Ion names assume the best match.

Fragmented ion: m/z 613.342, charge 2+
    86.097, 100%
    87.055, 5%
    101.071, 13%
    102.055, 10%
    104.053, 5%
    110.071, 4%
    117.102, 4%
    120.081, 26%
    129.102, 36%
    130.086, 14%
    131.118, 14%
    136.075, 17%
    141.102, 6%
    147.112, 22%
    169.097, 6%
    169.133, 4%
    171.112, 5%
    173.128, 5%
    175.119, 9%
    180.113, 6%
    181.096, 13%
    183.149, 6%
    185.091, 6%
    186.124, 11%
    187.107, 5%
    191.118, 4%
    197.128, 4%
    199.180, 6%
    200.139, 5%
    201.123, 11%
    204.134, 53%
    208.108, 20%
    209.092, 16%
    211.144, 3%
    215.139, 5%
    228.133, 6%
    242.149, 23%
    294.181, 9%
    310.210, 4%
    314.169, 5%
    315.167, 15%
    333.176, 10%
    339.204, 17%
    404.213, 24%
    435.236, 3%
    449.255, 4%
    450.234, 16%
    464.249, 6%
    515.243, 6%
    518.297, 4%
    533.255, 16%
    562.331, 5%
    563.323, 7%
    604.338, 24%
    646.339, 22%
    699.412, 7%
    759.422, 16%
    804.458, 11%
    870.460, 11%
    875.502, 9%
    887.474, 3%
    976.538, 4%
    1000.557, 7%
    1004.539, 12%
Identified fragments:
86.097 Imm-L/I
101.071 a_1
102.055 Imm-E
129.102 y_1-18
130.086 y_1-17
147.112 y_1
183.149 internal PL-28
186.124 y_2-18
187.107 y_2-17
204.134 y_2
208.108 b_2-18
209.092 b_2-17
211.144 internal PL
242.149 internal LQ
314.169 internal LEA
315.167 y_3-18
333.176 y_3
339.204 b_3
404.213 y_4
435.236 y_8-18^2
450.234 b_4-17
515.243 y_5-18
533.255 y_5
562.331 b_5-18
563.323 b_5-17
604.338 parent-18^2
646.339 y_6
759.422 y_7
804.458 b_7-18
870.460 y_8-17
875.502 b_8-18
887.474 y_8
1000.557 y_9
1004.539 b_9-18
Call: QPLQLLEAEGK (confidence 99%)
Modified residues: none
Formula: C54H92N14O18
Calculated mass: 1224.6714 Da
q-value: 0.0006
Order not shown by the fragments: Q1-P2

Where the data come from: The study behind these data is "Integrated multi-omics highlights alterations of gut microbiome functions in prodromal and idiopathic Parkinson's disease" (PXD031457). Sample conditions: organism: human gut metagenome; material: feces. Enzymatic digestion was performed using trypsin. Measurements were performed with Q Exactive HF as the instrument.